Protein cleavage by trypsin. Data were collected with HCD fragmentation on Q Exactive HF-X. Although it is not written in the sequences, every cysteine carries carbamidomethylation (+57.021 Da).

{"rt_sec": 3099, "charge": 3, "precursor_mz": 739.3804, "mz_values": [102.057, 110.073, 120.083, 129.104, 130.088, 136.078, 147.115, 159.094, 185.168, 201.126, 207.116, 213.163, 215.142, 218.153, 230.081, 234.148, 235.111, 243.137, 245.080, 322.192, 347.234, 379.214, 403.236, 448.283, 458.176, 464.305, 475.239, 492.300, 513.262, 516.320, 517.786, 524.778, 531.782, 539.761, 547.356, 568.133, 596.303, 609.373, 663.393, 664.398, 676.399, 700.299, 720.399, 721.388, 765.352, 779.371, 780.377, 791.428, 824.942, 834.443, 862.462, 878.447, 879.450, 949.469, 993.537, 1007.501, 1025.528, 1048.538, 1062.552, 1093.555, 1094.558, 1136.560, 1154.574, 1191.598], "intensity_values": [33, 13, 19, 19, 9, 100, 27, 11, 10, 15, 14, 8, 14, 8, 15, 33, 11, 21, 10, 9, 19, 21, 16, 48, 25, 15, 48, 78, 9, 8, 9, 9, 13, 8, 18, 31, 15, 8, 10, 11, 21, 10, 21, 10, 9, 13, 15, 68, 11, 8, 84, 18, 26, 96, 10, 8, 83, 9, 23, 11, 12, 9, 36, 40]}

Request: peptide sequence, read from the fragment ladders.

Converting the precursor at m/z 739.3804 (3+) to neutral mass gives 2215.119 Da.

y-ion series, C-terminus onward, starting at 19.018 (water plus a proton):
y1 147.115: +128.097 = K
y2 234.148: +87.033 = S
y3 347.234: +113.086 = L/I
y4 448.283: +101.049 = T
y5 547.356: +99.073 = V
y6 676.399: +129.043 = E
y7 791.428: +115.029 = D
y8 862.462: +71.034 = A
y9 1025.528: +163.066 = Y
y10 1154.574: +129.046 = E
Delta (MH+ - last y): 1061.55 = a gap that this step does not resolve

b series, N-terminal residue first, counted from a proton (1.007):
b? 322.192: +321.185 = a gap that this step does not resolve
b? 379.214: +57.022 = G
b? 492.300: +113.086 = L/I
b? 720.399: +228.099 = a gap (could be D + L/I, or E + V, or M + P, or N + N, in either order)
b? 834.443: +114.044 = maybe N, or G + G
b? 949.469: +115.026 = D
b? 1062.552: +113.083 = L/I
b? 1191.598: +129.046 = E

From these steps alone: [gap 321.185]GL[gap 228.099][gap 114.044]DLEYADEVTLSK. Leu and Ile weigh the same, so both are written L.

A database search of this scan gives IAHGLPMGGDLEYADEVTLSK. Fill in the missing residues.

321.185 = IAH (calculated 321.180)
228.099 = PM (calculated 228.093)
114.044 = GG (calculated 114.043)
Total: 2215.083 Da calculated, 2215.119 Da from the precursor.

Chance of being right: 0.99
Fragment ions:
ion	m/z
E immonium	102.057
H immonium	110.073
y1-H2O	129.104
y1-NH3	130.088
Y immonium	136.078
y1	147.115
VT internal	201.126
YA-CO internal	207.116
TL internal	215.142
GGD internal	230.081
y2	234.148
YA internal	235.111
LE internal	243.137
DE internal	245.080
b3	322.192
y3	347.234
b4	379.214
y4	448.283
PMGGD internal	458.176
a5	464.305
b10^2	475.239
b5	492.300
b11^2	531.782
y5	547.356
b12^2	596.303
y6	676.399
b7	720.399
y7	791.428
b9	834.443
y8	862.462
b10	949.469
y9	1025.528
b11	1062.552
y10-H2O	1136.560
y10	1154.574
b12	1191.598